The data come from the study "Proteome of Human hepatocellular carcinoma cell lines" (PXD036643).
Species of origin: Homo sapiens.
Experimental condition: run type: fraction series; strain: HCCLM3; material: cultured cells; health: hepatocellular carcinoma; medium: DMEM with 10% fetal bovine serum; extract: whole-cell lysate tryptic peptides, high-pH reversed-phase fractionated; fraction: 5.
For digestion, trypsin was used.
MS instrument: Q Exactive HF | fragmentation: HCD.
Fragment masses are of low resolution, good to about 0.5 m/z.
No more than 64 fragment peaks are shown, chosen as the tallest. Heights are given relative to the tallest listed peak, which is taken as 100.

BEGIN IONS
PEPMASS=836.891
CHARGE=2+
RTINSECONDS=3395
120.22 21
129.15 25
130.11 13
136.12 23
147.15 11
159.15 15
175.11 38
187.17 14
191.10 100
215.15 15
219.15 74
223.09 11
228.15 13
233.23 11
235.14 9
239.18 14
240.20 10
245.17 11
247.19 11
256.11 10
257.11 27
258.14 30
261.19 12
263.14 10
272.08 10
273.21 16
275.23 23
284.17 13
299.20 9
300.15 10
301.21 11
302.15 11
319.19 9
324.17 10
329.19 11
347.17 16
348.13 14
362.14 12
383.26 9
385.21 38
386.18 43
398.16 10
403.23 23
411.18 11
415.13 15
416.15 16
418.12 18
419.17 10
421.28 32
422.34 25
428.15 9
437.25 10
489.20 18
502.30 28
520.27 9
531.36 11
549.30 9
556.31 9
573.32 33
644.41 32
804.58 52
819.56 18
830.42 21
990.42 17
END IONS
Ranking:
1) AFVDSYC[Carbamidomethyl]WAAVQQK (0.99)
Monoisotopic mass: 1671.7715 Da
Share of listed intensity explained: 51%
Cleavages seen: 10 of 13
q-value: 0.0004
Protein match: Pannexin-1 (PANX1, Q96RD7)
Observed mass: 1671.767 Da
Cleavage: one end was not made by the enzyme
Fragment matches:
imm(F)	120.22
y1-H2O	129.15
imm(Y)	136.12
y1	147.15
imm(W)	159.15
a2	191.10
b2	219.15
y2-H2O	257.11
y2-NH3	258.14
y2	275.23
b3-H2O	300.15
y3-H2O	385.21
y3-NH3	386.18
y3	403.23
b4-H2O	415.13
y4	502.30
b5	520.27
y5-NH3	556.31
y5	573.32
y6	644.41
y7	830.42
y8	990.42